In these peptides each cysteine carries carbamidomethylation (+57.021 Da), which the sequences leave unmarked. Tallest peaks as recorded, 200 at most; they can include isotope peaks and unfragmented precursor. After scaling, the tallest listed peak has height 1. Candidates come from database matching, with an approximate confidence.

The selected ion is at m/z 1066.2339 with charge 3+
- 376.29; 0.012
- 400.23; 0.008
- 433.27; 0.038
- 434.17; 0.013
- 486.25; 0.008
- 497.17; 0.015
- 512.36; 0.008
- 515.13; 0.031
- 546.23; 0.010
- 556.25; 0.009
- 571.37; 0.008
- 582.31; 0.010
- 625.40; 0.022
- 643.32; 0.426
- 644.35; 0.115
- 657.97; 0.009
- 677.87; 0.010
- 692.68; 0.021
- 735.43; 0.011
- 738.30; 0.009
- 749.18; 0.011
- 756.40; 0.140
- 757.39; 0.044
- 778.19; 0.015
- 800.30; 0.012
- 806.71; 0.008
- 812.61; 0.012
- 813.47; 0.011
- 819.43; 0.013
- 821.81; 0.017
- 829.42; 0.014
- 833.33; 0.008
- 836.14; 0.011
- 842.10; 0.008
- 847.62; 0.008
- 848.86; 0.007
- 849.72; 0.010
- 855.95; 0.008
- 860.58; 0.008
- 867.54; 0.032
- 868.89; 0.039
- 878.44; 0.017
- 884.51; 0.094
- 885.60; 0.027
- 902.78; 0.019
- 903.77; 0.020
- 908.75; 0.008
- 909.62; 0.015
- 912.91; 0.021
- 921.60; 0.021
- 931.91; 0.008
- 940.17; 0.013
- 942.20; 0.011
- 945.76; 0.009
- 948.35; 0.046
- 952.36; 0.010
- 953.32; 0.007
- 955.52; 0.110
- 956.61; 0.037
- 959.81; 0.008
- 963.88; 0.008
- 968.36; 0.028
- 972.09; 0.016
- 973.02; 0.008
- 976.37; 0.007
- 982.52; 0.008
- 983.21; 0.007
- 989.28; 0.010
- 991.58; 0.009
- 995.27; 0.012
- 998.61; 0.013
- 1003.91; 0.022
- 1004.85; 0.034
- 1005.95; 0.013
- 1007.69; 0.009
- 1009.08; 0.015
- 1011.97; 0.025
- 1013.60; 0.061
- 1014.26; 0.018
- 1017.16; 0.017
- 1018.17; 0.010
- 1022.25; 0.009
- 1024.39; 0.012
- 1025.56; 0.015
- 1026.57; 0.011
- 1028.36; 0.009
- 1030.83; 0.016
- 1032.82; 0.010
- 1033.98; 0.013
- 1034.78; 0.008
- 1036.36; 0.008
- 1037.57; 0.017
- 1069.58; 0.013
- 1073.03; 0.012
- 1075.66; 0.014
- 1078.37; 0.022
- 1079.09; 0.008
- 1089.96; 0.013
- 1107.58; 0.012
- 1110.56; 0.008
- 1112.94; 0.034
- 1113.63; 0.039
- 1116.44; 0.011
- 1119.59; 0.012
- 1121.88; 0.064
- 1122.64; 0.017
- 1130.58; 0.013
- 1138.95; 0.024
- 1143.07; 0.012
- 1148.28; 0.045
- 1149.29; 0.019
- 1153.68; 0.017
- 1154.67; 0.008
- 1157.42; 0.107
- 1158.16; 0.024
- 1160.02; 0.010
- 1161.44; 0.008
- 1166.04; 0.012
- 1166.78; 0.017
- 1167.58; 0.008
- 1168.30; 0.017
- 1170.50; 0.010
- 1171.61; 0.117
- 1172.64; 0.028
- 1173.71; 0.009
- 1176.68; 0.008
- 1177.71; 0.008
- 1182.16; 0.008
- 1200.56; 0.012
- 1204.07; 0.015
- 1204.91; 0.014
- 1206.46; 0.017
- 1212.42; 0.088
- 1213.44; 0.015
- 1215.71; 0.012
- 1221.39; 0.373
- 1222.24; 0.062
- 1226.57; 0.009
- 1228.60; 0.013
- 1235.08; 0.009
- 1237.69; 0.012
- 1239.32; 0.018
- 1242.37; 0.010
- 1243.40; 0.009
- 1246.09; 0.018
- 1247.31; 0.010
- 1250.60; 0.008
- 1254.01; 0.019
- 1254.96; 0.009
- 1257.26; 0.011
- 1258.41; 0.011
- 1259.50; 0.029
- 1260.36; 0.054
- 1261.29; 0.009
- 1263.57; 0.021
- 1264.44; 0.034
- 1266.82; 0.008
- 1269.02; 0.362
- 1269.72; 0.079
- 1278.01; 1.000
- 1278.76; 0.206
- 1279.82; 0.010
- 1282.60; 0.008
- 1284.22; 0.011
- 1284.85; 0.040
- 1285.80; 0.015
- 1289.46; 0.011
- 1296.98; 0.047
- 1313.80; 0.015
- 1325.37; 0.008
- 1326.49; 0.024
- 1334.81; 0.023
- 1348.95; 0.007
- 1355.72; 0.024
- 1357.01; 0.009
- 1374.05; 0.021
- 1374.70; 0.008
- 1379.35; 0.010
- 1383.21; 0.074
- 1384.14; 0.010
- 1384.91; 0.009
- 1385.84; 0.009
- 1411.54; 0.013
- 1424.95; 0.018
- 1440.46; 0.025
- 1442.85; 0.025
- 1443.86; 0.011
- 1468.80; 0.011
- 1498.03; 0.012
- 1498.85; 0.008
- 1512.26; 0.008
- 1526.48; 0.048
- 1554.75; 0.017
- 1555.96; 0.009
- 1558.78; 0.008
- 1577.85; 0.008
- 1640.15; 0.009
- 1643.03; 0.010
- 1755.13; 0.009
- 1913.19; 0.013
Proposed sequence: RPLLVFGTNDEAALGSISALESAQIPLGGGDK
Chance of being right: 99%
Modifications: none
Theoretical neutral mass: 3195.6776 Da
Error: +0.7 ppm
Bonds covered: 10 of 31
Neutral mass: 3195.680 Da
Order not fixed by the main ion series: R1-D10, E11-I17, A19-L20, A23-Q24, G28-K32
Interpreted peaks: y5 (433.27) | y5 iso1 (434.17) | y7-H2O (625.40) | y7 (643.32) | y7 iso1 (644.35) | y8 (756.40) | y8 iso1 (757.39) | y9 or b8 (884.51) | b18²⁺ (921.60) | y10 (955.52) | y10 iso1 (956.61) | b20²⁺ (1013.60) | b21²⁺ (1078.37) | b10 (1113.63) | b22²⁺ (1121.88) | y24²⁺ or b23²⁺ (1157.42) | y12 (1171.61) | y12 iso1 (1172.64) | b24-H2O²⁺ (1212.42) | b24²⁺ (1221.39) | b25-H2O²⁺ or b25-NH3²⁺ (1269.02) | b25²⁺ (1278.01) | b26²⁺ (1326.49) | y14 (1355.72) | b27²⁺ (1383.21) | y15 (1442.85) | y15 iso1 (1443.86)

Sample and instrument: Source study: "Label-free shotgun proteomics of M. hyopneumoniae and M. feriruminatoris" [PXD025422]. Species in the dataset: Mesomycoplasma hyopneumoniae 232 and Mycoplasma feriruminatoris. Digestion enzyme: trypsin. Setup: LTQ Orbitrap Velos, CID. Fragment masses are of low resolution, good to about 0.5 m/z.